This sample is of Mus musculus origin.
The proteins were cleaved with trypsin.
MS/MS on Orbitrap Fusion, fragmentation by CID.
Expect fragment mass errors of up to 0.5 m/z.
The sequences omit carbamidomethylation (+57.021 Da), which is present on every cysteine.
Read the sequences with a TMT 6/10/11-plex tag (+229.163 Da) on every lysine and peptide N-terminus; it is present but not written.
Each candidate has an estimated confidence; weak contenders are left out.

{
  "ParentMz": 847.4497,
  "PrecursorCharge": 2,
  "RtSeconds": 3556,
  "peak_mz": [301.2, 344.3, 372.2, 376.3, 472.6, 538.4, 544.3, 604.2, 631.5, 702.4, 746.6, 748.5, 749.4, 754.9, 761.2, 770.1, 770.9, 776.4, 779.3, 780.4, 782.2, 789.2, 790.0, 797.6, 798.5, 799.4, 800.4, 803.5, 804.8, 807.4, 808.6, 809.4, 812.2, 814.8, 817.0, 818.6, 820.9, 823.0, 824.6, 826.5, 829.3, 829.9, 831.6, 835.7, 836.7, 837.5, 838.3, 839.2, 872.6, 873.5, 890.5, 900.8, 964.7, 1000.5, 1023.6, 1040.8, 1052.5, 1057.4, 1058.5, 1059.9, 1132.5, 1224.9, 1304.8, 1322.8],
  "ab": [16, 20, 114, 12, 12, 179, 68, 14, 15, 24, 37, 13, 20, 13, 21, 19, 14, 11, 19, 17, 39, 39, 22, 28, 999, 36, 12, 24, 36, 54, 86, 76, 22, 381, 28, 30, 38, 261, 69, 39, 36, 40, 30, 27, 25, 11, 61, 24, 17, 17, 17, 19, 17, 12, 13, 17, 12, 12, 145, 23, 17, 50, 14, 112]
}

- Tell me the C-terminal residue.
  Lysine, written K.

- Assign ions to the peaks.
  544.3,y3 +PAK
702.4,y5 +AS
803.5,y6 +T
1058.5,y9 +PAS
1322.8,y11 +PS[Phospho]
372.2,b2 +AA
538.4,b4-98
1052.5,b10-98
344.3,a2
798.5,precursor-98(2+)

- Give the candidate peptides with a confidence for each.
  1. AAPS[Phospho]PASTASPAK - 99%

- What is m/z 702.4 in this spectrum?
  The m/z 702.4 peak is y5, meaning the last 5 residues (ASPAK), charge 1+.